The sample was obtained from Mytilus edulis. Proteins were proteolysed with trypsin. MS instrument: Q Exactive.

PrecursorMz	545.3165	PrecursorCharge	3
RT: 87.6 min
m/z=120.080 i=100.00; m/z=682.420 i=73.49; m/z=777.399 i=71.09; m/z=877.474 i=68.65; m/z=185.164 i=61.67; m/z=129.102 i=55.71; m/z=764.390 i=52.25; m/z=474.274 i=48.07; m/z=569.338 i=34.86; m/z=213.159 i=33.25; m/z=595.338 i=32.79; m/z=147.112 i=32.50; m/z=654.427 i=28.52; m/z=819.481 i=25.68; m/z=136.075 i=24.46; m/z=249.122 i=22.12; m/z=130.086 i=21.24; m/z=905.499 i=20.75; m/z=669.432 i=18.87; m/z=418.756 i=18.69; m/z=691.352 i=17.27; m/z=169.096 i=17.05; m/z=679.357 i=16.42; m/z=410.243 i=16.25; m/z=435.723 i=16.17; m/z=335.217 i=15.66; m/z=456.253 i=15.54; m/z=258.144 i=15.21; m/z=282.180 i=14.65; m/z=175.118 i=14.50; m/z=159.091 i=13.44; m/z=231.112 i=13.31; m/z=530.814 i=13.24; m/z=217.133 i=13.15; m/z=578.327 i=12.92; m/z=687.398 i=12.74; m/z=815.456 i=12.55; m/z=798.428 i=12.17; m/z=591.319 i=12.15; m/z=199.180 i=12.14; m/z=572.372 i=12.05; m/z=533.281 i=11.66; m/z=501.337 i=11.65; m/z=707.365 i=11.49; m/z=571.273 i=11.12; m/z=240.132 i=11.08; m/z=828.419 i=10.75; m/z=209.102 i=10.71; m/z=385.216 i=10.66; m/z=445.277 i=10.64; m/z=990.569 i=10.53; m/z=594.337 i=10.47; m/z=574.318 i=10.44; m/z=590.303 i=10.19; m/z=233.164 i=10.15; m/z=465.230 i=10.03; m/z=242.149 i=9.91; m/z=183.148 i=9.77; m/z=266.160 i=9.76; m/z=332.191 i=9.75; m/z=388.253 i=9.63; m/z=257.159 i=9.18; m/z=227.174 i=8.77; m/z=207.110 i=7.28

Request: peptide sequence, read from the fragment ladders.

With m/z 545.3165 and charge 3+, the precursor has a neutral mass of 1632.928 Da.

In the y series, reading runs from the C-terminus and begins at water plus a proton (19.018):
y1 147.112: +128.094 = K
y3 332.191: +185.079 = a gap, perhaps A + N, or G + Q
y4 445.277: +113.086 = L/I
y5 574.318: +129.041 = E
y6 687.398: +113.080 = L/I
y7 815.456: +128.058 = Q
Subtracting the last y ion from MH+: 818.48 = an open gap

b ladder (N-terminus first), start = proton (1.007):
b(n) 385.216: +384.209 = an open gap
b(n) 456.253: +71.037 = A
b(n) 569.338: +113.085 = L/I
b(n) 682.420: +113.082 = L/I
b(n) 819.481: +137.061 = H

That gives {384.209}ALLHQLEL{185.079}K; these steps do not settle the rest. L = Leu or Ile.

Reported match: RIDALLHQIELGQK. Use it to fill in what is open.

The gap of 384.209 is RID, calculated 384.212.
The gap of 185.079 is GQ, calculated 185.080.
Peptide mass: 1632.931 Da (calculated).

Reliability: 0.99
Matched peaks: {"y1-H2O": 129.102, "y1-NH3": 130.086, "y1": 147.112, "y2-H2O": 257.159, "y2-NH3": 258.144, "y3": 332.191, "b3": 385.216, "b7++": 410.243, "y4": 445.277, "b4": 456.253, "b8++": 474.274, "b9++": 530.814, "b5": 569.338, "y5": 574.318, "b10++": 595.338, "a6": 654.427, "b6": 682.420, "y6": 687.398, "y7-NH3": 798.428, "y7": 815.456, "b7": 819.481}